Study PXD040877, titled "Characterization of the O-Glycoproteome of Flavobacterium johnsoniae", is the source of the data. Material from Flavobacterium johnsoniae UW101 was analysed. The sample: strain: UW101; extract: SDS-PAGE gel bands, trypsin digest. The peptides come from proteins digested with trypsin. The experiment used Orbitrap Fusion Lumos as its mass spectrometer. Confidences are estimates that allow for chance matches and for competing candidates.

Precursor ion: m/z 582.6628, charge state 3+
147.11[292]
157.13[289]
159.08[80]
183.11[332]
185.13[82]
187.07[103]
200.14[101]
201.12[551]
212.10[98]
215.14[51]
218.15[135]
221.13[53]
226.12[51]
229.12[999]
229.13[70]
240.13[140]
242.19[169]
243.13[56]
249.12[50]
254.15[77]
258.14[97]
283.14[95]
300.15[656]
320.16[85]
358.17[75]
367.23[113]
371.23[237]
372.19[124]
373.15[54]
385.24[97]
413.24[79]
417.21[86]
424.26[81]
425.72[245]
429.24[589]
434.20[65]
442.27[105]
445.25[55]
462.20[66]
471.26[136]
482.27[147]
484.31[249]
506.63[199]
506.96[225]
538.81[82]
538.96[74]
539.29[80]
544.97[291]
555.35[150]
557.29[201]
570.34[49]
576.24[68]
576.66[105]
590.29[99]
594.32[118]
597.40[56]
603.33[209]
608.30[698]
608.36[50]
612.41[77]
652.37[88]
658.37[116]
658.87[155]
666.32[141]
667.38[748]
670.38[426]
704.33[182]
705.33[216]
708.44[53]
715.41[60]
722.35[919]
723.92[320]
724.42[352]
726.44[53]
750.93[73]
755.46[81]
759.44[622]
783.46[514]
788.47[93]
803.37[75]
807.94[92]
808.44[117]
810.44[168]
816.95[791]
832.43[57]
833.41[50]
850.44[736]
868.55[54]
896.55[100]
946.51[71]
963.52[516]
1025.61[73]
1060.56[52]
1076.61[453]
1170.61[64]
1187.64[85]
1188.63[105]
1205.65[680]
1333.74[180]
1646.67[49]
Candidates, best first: no reliable match